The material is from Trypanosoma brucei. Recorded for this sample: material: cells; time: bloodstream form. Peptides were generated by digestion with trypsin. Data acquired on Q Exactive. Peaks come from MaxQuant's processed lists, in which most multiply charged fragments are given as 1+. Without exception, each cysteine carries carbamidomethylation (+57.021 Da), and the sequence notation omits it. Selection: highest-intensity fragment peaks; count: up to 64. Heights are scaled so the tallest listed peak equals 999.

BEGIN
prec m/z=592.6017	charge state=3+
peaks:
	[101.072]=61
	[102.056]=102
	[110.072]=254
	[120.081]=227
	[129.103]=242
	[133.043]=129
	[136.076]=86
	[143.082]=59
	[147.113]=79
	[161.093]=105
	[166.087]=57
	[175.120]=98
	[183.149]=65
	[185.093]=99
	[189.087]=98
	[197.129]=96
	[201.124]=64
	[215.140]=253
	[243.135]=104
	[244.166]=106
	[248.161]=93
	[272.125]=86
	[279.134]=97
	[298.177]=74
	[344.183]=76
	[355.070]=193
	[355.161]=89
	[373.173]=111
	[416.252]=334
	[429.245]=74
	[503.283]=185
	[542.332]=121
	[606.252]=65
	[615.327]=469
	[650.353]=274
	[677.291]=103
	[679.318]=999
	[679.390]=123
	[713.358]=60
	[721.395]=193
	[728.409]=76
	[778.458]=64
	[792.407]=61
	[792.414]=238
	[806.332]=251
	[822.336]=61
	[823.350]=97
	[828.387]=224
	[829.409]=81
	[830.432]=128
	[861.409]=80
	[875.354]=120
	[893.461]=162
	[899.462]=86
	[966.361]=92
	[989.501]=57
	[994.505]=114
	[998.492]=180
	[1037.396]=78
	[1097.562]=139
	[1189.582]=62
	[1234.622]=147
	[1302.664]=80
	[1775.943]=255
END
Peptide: ELEDHAECAAFSPATK
Estimated confidence: near certain
Also possible: -
Modifications: only the fixed ones | Formula: C75H114N20O28S | Theoretical neutral mass: 1774.7832 Da | Mass error: +0.0 ppm | Share of listed intensity explained: 34% | Bonds covered: 7 of 15 | Protein: Proteasome regulatory non-ATP-ase subunit 5 (Tb10.70.6360, Q38C86) | Location: 287-302 | Order not fixed by the main ion series: E1-L2, E3-A9, P13-A14
Peak identities: 102.056 = a(1) | 110.072 = immonium H | 120.081 = immonium F | 129.103 = y(1)-H2O | 133.043 = immonium C(cam) | 147.113 = y(1) | 215.140 = a(2) | 243.135 = b(2) | 248.161 = y(2) | 344.183 = a(3) | 416.252 = y(4) | 503.283 = y(5) | 606.252 = b(5)-H2O | 650.353 = y(6) | 677.291 = b(6)-H2O | 721.395 = y(7) | 806.332 = b(7)-H2O | 966.361 = b(8)-H2O | 1037.396 = b(9)-H2O